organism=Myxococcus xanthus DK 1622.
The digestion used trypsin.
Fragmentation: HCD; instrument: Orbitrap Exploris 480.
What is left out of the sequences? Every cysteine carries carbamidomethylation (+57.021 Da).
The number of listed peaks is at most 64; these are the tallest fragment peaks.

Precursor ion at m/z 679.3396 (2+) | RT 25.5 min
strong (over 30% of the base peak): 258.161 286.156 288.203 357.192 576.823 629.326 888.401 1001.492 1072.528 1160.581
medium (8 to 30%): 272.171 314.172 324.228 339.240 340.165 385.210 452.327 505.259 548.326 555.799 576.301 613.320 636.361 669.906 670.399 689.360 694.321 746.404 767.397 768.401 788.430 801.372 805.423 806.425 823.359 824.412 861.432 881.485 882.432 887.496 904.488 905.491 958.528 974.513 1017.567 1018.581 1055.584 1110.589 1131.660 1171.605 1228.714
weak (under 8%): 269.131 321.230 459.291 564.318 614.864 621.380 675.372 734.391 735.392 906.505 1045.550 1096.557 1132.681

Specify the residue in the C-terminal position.
R, arginine.

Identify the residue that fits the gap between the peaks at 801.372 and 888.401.
That is a gap of 87.029, so it matches serine (S) (residue mass 87.032).

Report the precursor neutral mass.
1356.665 Da, calculated as (m/z − 1.00728) × 2.

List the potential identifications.
WVALSGDPEDIR, probability 99%

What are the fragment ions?
258.16 a2
286.16 b2
288.20 y2
357.19 b3
629.33 y5
801.37 y7
888.40 y8
1001.49 y9
1072.53 y10
1171.61 y11
Probably mixed in: VVDALDAVAAETGK [z=2] - b3 314.17, b4 385.21, y5 505.26, y6 576.30, b6 613.32, y7 675.37, y8 746.40, y9 861.43, y10 974.51, y11 1045.55, y12 1160.58